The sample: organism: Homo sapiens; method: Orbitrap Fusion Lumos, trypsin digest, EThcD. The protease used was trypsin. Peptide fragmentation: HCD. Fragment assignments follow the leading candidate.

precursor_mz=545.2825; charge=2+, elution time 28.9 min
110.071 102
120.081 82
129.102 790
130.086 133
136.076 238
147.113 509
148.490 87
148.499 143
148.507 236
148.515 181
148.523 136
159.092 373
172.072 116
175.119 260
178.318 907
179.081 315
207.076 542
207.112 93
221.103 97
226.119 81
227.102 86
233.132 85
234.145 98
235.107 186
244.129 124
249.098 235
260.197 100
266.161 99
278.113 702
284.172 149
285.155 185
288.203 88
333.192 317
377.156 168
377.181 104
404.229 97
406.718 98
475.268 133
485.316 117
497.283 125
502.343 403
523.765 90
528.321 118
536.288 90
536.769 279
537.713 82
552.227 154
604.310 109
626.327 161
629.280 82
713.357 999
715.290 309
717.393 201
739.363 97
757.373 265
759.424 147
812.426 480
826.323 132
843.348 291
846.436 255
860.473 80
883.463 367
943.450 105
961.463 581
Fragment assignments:
y1-H2O 129.102
y1-NH3 130.086
y1 147.113
imm(W) 159.092
b2-H2O 226.119
b2-NH3 227.102
b2 244.129
y2 333.192
y3 404.229
y4 475.268
parent-NH3++ 536.769
y5 604.310
y6 717.393
b7-H2O 739.363
b7 757.373
y7 846.436
b8 943.450
y8 961.463
Possible identities:
* KDEIEAAWK	99%
Elemental formula: C49H76N12O16 | Monoisotopic mass: 1088.5502 Da | Share of listed intensity explained: 31% | Neutral mass: 1088.550 Da | Order not fixed by the main ion series: none